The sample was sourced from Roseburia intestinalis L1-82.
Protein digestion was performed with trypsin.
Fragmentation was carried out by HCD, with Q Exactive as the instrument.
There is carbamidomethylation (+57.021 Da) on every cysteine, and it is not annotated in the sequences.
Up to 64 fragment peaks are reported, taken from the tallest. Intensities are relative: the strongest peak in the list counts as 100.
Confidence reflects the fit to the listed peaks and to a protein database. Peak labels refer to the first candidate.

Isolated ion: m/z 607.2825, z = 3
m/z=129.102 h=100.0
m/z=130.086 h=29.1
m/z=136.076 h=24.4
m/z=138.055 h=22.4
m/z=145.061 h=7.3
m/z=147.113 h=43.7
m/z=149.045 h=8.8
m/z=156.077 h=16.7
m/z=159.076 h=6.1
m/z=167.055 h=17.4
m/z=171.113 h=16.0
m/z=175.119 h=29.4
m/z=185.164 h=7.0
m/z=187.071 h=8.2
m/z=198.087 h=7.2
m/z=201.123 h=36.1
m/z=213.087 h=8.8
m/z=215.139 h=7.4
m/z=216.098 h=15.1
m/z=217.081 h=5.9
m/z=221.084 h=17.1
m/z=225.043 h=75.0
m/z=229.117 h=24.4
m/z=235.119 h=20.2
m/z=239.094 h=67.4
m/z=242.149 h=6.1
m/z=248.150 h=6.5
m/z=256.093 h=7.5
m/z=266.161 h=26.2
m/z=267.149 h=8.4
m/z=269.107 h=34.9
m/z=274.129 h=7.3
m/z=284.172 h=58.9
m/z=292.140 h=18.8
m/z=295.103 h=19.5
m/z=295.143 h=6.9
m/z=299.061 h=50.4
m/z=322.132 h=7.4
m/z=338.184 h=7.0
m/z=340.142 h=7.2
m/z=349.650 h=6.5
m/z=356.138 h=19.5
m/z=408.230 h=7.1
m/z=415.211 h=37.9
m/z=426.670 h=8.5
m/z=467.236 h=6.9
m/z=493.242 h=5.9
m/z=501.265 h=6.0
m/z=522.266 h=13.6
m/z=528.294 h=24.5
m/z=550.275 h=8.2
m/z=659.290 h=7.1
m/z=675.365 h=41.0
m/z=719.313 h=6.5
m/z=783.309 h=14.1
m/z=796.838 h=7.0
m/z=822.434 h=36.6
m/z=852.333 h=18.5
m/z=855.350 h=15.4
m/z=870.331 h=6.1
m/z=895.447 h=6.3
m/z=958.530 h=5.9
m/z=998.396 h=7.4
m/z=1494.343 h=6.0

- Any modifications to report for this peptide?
  Yes; oxidation on M2.

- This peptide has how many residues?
  The peptide has 16 residues.

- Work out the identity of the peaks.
  * 147.113 = y1
* 284.172 = y2
* 415.211 = y3
* 528.294 = y4
* 675.365 = y5
* 338.184 = y5²⁺
* 822.434 = y6
* 356.138 = b3
* 783.309 = b8
* 870.331 = b9
* 998.396 = b10
* 129.102 = y1-H2O
* 130.086 = y1-NH3
* 266.161 = y2-H2O
* 267.149 = y2-NH3
* 467.236 = y7-NH3²⁺
* 292.140 = b3-CH4SO
* 719.313 = b8-CH4SO
* 852.333 = b9-H2O
* 426.670 = b9-H2O²⁺
* 198.087 = internal SAG-H2O
* 216.098 = internal SAG
* 408.230 = internal FFI

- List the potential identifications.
  AM[Oxidation]HPDSAGSQFFIMHK
Confidence: very strong, 99%

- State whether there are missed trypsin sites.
  No site was missed.